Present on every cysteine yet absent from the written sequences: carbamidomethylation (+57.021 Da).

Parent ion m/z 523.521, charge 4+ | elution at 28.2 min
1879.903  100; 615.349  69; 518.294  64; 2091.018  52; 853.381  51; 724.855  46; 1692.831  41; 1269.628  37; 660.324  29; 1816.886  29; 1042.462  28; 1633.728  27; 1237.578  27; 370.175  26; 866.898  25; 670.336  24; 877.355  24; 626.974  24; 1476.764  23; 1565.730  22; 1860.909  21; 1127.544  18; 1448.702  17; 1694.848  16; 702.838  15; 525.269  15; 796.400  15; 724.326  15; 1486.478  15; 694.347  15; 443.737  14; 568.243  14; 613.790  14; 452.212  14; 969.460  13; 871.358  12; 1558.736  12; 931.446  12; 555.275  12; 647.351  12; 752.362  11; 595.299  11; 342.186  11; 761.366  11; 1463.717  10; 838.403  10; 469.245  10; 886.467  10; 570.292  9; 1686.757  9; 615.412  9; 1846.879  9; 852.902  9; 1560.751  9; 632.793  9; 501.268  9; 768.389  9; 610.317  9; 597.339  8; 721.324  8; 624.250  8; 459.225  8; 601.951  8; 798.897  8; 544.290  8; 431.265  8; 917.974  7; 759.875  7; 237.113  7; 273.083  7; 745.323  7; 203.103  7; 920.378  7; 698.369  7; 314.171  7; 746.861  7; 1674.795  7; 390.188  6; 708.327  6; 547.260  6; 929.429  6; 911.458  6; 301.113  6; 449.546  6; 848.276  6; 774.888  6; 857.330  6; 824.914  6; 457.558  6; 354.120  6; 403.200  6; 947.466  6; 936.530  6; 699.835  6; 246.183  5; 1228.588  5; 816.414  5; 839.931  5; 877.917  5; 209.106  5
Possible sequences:
#1 IVGETGGKDFIIAHPSANVK with a potassium ion in place of a proton (+37.956 Da) (unlocalised), probability 90%
Measured neutral mass: 2090.055 Da
Explained peaks: 246.183 is y2 | 431.265 is y4 | 518.294 is y5 | 615.349 is y6 | 936.530 is y9 | 796.400 is y15^2 | 1692.831 is y16 | 911.458 is y17^2 | 626.974 is y18^3 | 1042.462 is b10 | 670.336 is b13^2 | 525.269 is b15^3 | 501.268 is y5-NH3 | 597.339 is y6-H2O | 838.403 is y16-NH3^2 | 1860.909 is y18-H2O | 931.446 is y18-NH3^2 | 370.175 is internal PSAN | 469.245 is internal PSANV

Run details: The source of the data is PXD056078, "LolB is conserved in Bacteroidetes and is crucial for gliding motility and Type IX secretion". Organism of origin: Flavobacterium johnsoniae. Protein digestion was performed with trypsin. The mass spectrometer was timsTOF Pro.